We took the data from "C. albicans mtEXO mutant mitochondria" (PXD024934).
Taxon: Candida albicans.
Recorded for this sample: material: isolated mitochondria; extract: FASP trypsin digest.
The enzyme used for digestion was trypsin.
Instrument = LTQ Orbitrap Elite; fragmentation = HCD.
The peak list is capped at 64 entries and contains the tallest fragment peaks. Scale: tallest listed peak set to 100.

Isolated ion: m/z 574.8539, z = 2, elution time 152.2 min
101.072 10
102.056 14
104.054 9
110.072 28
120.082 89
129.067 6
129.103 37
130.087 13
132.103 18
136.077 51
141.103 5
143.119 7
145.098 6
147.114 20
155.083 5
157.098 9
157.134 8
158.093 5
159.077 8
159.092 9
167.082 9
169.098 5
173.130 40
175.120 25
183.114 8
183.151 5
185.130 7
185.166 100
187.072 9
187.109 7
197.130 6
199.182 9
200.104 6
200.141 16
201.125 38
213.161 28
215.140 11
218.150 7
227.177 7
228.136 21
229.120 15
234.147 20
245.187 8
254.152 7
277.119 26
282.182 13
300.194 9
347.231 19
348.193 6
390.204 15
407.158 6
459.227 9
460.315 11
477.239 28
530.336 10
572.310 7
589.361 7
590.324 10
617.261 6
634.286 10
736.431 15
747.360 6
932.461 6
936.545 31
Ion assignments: 147.114: y1 +K, 234.147: y2 +S, 347.231: y3 +L, 460.315: y4 +I, 589.361: y5 +E, 736.431: y6 +F, 936.545: y8 +SI, 213.161: b2 +IV, 300.194: b3 +S, 129.103: y1-H2O, 130.087: y1-NH3, 282.182: b3-H2O, 185.166: a2, 348.193: int SIF, 390.204: int IFE, 477.239: int SIFE, 102.056: imm(E), 120.082: imm(F)
What it could be:
  IVSIFEILSK (confidence 0.99)
Mods: none
Formula: C55H93N11O15
Calculated mass: 1147.6853 Da
Error: +6.9 ppm
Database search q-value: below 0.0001
Species: Candida albicans
Neutral mass: 1147.693 Da